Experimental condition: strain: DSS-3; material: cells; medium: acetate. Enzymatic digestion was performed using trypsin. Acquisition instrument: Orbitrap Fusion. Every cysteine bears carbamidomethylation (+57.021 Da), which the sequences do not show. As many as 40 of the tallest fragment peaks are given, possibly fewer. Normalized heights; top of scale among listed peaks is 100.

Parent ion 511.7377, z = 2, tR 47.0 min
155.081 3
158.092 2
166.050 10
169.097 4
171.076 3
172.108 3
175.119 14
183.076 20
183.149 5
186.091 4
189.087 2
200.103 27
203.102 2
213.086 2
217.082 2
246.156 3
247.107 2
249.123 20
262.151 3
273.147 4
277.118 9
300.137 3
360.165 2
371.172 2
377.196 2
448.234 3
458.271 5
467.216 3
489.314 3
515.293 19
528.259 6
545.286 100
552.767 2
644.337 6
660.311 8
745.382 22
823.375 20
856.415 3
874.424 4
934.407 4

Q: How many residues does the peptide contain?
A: It contains 9 residues.

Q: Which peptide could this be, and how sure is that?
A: AQYDPAMAR
Confidence: 99%

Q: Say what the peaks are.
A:
y1: 175.119
y2: 246.156
y3: 377.196
y4: 448.234
y5: 545.286
y5^2: 273.147
y6: 660.311
y7: 823.375
b2: 200.103
y1-NH3: 158.092
y5-NH3: 528.259
y8-NH3: 934.407
y8-H2O^2: 467.216
b2-NH3: 183.076
a2: 172.108
internal PA: 169.097
internal DP: 213.086
internal PAM: 300.137
internal PAMA: 371.172
Likely co-fragmented peptide: FETEGPVSR/2 at m/z 511.25, with y2 262.151, b2 277.118, y4 458.271, y5 515.293, y6 644.337, y7 745.382, y8 874.424